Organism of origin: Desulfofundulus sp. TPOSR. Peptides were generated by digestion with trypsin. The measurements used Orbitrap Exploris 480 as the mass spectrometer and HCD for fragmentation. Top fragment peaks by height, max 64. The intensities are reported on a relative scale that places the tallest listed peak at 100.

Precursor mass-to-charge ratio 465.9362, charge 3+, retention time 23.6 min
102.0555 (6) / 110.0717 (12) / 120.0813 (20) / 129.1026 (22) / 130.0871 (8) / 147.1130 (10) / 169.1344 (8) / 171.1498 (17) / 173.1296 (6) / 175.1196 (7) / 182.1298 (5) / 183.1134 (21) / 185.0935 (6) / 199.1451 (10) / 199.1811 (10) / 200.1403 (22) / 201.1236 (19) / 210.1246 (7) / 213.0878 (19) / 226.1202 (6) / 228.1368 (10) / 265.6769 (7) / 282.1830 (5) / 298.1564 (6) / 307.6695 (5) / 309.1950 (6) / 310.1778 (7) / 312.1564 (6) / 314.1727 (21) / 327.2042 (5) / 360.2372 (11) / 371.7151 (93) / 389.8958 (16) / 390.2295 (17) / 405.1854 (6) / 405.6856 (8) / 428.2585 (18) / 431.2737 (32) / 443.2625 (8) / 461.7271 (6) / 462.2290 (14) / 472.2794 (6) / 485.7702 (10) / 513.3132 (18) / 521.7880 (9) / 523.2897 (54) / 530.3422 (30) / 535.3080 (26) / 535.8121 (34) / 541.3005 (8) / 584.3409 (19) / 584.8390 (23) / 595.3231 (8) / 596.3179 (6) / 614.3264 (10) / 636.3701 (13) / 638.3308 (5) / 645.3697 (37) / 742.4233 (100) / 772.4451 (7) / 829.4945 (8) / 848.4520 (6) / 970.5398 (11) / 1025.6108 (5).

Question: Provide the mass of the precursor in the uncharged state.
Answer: The value is 1394.787 Da, the product of (m/z − 1.00728) and 3.

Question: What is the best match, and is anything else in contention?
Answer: QVVVDIPDVAGRK
Match confidence: 0.90

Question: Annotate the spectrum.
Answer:
y(1)	147.1130
y(3)	360.2372
y(4)	431.2737
y(5)	530.3422
y(5) 2+	265.6769
y(6)	645.3697
y(7)	742.4233
y(7) 2+	371.7151
y(8) 2+	428.2585
y(9)	970.5398
y(9) 2+	485.7702
y(10) 2+	535.3080
y(11) 2+	584.8390
y(11) 3+	390.2295
b(2)	228.1368
b(3)	327.2042
b(5)	541.3005
y(1)-H2O	129.1026
y(1)-NH3	130.0871
y(5)-NH3	513.3132
b(2)-H2O	210.1246
b(3)-H2O	309.1950
b(3)-NH3	310.1778
b(5)-H2O	523.2897
b(6)-H2O	636.3701
b(8)-H2O	848.4520
a(2)	200.1403
internal VV-CO	171.1498
internal PD-CO	185.0935
internal VV	199.1451
internal PD	213.0878
internal PDV	312.1564
internal VVD	314.1727
internal PDVAGR	596.3179
y(10) 2+ isotope	535.8121